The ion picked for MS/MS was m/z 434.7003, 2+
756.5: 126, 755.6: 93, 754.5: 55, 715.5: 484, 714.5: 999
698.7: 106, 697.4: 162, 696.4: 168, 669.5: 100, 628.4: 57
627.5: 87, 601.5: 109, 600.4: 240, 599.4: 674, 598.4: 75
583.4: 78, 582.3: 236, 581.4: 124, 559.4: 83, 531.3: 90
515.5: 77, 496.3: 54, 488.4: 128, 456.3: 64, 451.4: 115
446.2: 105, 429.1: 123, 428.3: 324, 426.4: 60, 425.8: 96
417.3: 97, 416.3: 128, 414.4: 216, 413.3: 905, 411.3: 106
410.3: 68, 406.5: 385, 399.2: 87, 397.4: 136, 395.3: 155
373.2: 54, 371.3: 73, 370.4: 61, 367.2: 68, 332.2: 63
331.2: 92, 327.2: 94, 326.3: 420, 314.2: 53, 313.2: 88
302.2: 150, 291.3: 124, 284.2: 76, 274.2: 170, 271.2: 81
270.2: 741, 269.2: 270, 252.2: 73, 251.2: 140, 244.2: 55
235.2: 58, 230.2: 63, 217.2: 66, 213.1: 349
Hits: {"GPDWSGLH": "99%"}
Formula: C39H53N11O12 | Intensity explained: 54% | Bond coverage: 6 of 7 | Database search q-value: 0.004 | Observed mass: 867.386 Da | Cleavage: one end was not made by the enzyme | Order taken from the database: L7-H8
Annotation: y2+ (269.2) | y3+ (326.3) | y4+ (413.3) | y5+ (599.4) | y6+ (714.5) | y7++ (406.5) | b3+ (270.2) | b4+ (456.3) | y2-H2O+ (251.2) | y4-H2O+ (395.3) | y5-H2O+ (581.4) | b6-H2O+ (582.3) | p-H2O++ (425.8) | y4+ iso1 (414.4) | b6-H2O+ iso1 (583.4) | y6+ iso1 (715.5)

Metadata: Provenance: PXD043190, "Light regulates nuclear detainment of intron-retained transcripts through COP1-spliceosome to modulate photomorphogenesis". In terms of species, the sample is from Arabidopsis thaliana. Sample details: genotype: DCS4 overexpression (Flag tag); treatment: immunoprecipitation bait DCS4 (Flag tag). Digestion protease: trypsin. These are HCD spectra acquired on Orbitrap Fusion. Fragment m/z values are accurate only to about 0.5.